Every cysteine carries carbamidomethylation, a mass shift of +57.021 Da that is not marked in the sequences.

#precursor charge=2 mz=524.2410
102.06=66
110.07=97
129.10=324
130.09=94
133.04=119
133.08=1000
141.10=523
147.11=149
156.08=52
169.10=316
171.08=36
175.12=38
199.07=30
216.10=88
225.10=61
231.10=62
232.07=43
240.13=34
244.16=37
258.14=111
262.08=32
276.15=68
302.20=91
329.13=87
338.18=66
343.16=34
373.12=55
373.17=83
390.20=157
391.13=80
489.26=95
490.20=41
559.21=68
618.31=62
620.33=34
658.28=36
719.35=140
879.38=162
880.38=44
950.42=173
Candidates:
1. PACTEVNEK (99%)
Mods: only the fixed ones
Elemental formula: C42H70N12O17S
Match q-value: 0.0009
From protein: Eukaryotic translation initiation factor 2 subunit gamma (DASC09_017110, A0AAV5QI75)
Position in protein: 480-488
Precursor neutral mass: 1046.467 Da
Cleavage: one end was not made by the enzyme
Residues the ladder does not order: none
Assignments: 102.06 = imm(E), 129.10 = y1-18, 130.09 = y1-17, 133.04 = imm(C(cam)), 141.10 = a2, 147.11 = y1, 169.10 = b2, 231.10 = int. TE, 232.07 = int. AC, 258.14 = y2-18, 262.08 = int. CT, 276.15 = y2, 329.13 = b3, 343.16 = int. EVN, 373.12 = int. CTE-18, 373.17 = y3-17, 390.20 = y3, 391.13 = int. CTE, 489.26 = y4, 490.20 = int. CTEV, 559.21 = b5, 618.31 = y5, 658.28 = b6, 719.35 = y6, 879.38 = y7, 950.42 = y8

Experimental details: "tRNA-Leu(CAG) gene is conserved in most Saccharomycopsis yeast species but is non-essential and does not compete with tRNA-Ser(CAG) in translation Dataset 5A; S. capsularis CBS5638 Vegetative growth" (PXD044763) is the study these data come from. The sample is from Saccharomycopsis capsularis. The enzyme used for digestion was trypsin. The fragmentation method was HCD, and the measurements were made on Q Exactive.